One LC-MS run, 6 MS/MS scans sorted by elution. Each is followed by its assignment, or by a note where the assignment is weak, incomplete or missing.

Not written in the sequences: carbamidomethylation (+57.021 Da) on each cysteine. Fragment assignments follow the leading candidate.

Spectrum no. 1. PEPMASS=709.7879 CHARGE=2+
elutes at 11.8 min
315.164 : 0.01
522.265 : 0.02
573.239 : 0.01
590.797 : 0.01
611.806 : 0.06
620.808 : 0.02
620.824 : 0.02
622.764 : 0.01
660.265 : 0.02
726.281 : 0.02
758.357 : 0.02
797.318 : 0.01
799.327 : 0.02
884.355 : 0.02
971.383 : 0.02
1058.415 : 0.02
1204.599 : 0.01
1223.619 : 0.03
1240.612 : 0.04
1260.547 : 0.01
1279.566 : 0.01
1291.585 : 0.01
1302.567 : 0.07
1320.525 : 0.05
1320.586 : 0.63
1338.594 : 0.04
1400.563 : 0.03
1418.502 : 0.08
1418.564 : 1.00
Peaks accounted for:
| m/z | ion |
|---|---|
| 726.281 | y6+ |
| 797.318 | y7+ |
| 884.355 | y8+ |
| 971.383 | y9+ |
| 1058.415 | y10+ |
| 622.764 | y12++ |
Suggested sequence: SSSVSSSAASS[Phospho]PER [70%] or SSSVSSSAAS[Phospho]SPER [20%]
Positional isomers that this scan does not fully resolve.
Precursor neutral mass: 1417.561 Da

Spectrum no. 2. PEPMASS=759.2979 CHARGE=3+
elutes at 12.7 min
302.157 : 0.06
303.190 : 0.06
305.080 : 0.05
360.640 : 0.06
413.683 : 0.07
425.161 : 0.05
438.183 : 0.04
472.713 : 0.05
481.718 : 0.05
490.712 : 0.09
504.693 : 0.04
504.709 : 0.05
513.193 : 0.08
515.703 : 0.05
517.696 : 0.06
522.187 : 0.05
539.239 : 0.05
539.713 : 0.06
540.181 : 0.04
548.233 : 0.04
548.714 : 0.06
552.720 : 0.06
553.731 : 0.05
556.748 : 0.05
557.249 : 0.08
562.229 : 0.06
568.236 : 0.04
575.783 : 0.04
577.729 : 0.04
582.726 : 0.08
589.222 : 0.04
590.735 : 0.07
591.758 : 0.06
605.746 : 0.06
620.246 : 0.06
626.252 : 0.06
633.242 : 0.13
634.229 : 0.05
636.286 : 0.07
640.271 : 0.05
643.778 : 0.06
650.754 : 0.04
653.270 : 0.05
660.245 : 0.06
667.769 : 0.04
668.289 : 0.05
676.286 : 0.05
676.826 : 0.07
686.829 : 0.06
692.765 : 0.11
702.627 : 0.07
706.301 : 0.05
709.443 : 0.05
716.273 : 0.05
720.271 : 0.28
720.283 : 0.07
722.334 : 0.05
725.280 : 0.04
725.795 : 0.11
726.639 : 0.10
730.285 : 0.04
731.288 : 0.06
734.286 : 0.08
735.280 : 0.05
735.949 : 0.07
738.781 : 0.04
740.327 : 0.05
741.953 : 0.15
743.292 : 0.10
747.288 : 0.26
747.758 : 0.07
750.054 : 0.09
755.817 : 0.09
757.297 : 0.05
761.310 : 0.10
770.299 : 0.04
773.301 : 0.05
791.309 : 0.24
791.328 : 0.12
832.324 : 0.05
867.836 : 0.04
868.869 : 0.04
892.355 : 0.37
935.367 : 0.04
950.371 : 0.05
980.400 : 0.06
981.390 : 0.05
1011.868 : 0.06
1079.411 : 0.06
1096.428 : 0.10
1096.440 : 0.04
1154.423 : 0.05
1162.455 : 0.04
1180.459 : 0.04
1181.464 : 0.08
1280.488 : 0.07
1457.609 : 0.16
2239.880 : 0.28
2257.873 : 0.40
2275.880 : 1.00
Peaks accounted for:
| m/z | ion |
|---|---|
| 633.242 | y5+ |
| 720.271 | y6+ |
| 360.640 | y6++ |
| 791.309 | y7+ |
| 892.355 | y8+ |
| 562.229 | y11++ |
| 1180.459 | y12+ |
| 590.735 | y12++ |
| 626.252 | y13++ |
| 755.817 | y16++ |
| 868.869 | y18++ |
| 513.193 | b9++ |
| 1096.428 | b10+ |
| 548.714 | b10++ |
| 605.746 | b12++ |
| 692.765 | b14++ |
| 743.292 | b15++ |
| 773.301 | y7-H2O+ |
| 1162.455 | y12-H2O+ |
| 667.769 | y14-H2O++ |
| 747.288 | y16-NH3++ |
| 539.239 | b5-H3PO4+ |
| 668.289 | b6-H3PO4+ |
| 425.161 | b7-H2O++ |
| 413.683 | b8-H3PO4++ |
| 1079.411 | b10-NH3+ |
| 539.713 | b10-H2O++ |
| 556.748 | b12-H3PO4++ |
| 1280.488 | b13-NH3+ |
| 643.778 | b14-H3PO4++ |
| 734.286 | b15-H2O++ |
| 770.299 | b16-NH3++ |
| 726.639 | precursor-H3PO4+++ |
| 2275.880 | precursor+ |
Suggested sequence: EDKS[Phospho]PETGTAGGSSTASY[Phospho]SAGR [98%]
Mods: phosphorylation on S4 and phosphorylation on Y18
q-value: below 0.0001
Precursor neutral mass: 2274.872 Da

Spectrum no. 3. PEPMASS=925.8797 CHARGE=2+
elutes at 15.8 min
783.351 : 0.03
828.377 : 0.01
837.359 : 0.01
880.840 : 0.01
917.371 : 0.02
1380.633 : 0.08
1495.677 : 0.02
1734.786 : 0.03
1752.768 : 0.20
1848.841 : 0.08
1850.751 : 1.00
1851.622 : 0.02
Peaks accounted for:
| m/z | ion |
|---|---|
| 828.377 | y6+ |
| 1380.633 | y11+ |
| 1495.677 | y12+ |
| 917.371 | precursor-NH3++ |
| 1850.751 | precursor+ |
Suggested sequence: TSS[Phospho]DPNLNNHCQEVR [30%] or TS[Phospho]SDPNLNNHCQEVR [15%] or T[Phospho]SSDPNLNNHCQEVR [15%]
Positional isomers that this scan does not fully resolve.
Precursor neutral mass: 1849.745 Da

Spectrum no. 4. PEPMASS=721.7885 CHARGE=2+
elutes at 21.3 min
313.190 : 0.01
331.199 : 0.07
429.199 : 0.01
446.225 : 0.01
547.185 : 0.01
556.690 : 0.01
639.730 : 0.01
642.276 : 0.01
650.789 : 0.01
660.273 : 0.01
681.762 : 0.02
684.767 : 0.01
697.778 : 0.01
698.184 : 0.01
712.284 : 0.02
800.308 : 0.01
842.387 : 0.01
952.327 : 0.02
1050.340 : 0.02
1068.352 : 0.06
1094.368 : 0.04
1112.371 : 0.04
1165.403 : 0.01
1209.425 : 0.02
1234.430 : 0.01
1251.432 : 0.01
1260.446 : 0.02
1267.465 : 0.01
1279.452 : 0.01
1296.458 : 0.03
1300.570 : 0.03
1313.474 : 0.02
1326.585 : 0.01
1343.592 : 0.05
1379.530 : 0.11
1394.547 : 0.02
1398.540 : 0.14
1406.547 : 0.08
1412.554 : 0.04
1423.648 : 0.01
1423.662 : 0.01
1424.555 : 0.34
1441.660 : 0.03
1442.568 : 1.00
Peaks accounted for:
| m/z | ion |
|---|---|
| 331.199 | y3+ |
| 1112.371 | b9+ |
| 1209.425 | b10+ |
| 1296.458 | b11+ |
| 313.190 | y3-H2O+ |
| 1094.368 | b9-H2O+ |
| 1442.568 | precursor+ |
Suggested sequence: AAMY[Phospho]DIISS[Phospho]PSK [60%] or AAMY[Phospho]DIIS[Phospho]SPSK [20%] or AAMYDIIS[Phospho]S[Phospho]PSK [10%]
Positional isomers that this scan does not fully resolve.
Precursor neutral mass: 1441.562 Da

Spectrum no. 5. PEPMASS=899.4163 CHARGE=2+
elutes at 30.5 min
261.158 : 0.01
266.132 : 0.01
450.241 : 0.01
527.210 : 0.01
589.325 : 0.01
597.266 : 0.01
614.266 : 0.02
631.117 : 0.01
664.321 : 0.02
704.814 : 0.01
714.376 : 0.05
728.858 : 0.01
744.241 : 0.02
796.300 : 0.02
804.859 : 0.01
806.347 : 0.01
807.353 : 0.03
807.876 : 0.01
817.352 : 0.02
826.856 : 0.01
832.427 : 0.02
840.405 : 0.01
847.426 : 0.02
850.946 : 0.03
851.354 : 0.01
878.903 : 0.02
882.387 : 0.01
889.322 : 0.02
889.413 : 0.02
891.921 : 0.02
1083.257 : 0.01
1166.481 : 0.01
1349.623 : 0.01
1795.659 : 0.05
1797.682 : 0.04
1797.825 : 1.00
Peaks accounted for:
| m/z | ion |
|---|---|
| 261.158 | y2+ |
| 714.376 | y6+ |
| 807.353 | y12++ |
| 450.241 | b4+ |
| 806.347 | b6+ |
| 704.814 | b11++ |
| 817.352 | b13-H2O++ |
Suggested sequence: ALHQLY[Phospho]YDPNIENK [75%] or ALHQLYY[Phospho]DPNIENK [15%]
Positional isomers that this scan does not fully resolve.
Precursor neutral mass: 1796.818 Da

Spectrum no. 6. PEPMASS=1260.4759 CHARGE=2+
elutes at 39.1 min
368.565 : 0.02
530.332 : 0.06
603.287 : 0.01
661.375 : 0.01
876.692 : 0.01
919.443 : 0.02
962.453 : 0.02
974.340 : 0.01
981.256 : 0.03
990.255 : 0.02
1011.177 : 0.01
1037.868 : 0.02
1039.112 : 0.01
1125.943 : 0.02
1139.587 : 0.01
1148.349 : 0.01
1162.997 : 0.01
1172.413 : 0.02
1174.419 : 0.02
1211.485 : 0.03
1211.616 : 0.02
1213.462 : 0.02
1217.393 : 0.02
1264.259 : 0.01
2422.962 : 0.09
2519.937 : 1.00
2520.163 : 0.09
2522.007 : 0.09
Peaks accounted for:
| m/z | ion |
|---|---|
| 530.332 | y4+ |
| 919.443 | y7+ |
| 1174.419 | y19++ |
| 974.340 | b9+ |
| 1172.413 | b11-H3PO4+ |
| 1211.485 | precursor-H3PO4++ |
Suggested sequence: TAAGEY[Phospho]DSVS[Phospho]ESEDEEMLEIR [35%] or TAAGEY[Phospho]DSVSES[Phospho]EDEEMLEIR [35%]
Positional isomers that this scan does not fully resolve.
Precursor neutral mass: 2518.937 Da

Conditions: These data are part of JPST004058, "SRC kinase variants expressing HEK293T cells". Species of origin: Homo sapiens. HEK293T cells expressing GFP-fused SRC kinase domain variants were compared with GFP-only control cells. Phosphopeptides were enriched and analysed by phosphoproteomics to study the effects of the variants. The sample: strain: HEK293T; material: cell lysate; extract: TiO2 phosphopeptide enrichment. Proteins were subjected to digestion with trypsin.